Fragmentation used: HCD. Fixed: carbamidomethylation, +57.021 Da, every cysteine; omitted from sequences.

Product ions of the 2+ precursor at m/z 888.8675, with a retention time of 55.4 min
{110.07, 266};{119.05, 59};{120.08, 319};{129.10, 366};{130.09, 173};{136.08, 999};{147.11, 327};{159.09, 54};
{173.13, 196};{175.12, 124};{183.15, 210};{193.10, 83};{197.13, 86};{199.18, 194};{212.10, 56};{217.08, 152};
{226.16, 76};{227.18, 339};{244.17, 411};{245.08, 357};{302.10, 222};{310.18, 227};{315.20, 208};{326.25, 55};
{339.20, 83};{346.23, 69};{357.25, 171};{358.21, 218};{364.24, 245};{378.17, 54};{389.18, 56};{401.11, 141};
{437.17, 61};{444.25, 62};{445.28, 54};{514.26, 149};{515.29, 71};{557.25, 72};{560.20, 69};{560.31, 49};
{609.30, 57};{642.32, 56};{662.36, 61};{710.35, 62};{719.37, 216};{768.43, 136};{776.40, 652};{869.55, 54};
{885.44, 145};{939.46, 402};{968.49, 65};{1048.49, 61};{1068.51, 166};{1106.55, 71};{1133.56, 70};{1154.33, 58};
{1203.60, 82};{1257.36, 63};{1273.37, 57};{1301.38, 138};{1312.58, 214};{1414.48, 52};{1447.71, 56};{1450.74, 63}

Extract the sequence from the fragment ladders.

Taking the precursor at m/z 888.8675 with its charge of 2+, we get a neutral mass of 1775.720 Da.

y series, C-terminal residue first, counted from water plus a proton (19.018):
y1 147.11: +128.09 = K
y2 244.17: +97.06 = P
y3 315.20: +71.03 = A
y4 444.25: +129.05 = E
y5 515.29: +71.04 = A
y6 662.36: +147.07 = F
y7 719.37: +57.01 = G
y8 776.40: +57.03 = G
y9 939.46: +163.06 = Y
y10 1068.51: +129.05 = E
y12 1312.58: +244.07 = a gap, perhaps D + E, or M(+15.99) + P
MH+ minus the last y ion: 464.15 = residues not identified by this step

b series, N-terminal residue first, counted from a proton (1.007):
b2 245.08: +244.07 = a gap, perhaps D + E, or M(+15.99) + P
b3 302.10: +57.02 = G

Between the cleavages of b 302.10 and y 1312.58, by the precursor mass: 163.05 = Y

Putting the steps together: [gap 244.07]GY[gap 244.07]EYGGFAEAPK. This is not a full sequence.

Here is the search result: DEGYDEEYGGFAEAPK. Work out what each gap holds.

- DE: calculated 244.070, observed 244.07
- DE: calculated 244.070, observed 244.07
Whole peptide: calculated 1775.716 Da, measured 1775.720.

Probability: 0.99
Marked peaks: 147.11 y1, 244.17 y2, 315.20 y3, 444.25 y4, 515.29 y5, 662.36 y6, 719.37 y7, 776.40 y8, 939.46 y9, 1068.51 y10, 1312.58 y12, 245.08 b2, 302.10 b3, 129.10 y1-18, 130.09 y1-17, 226.16 y2-18, 217.08 a2, 120.08 imm. F, 136.08 imm. Y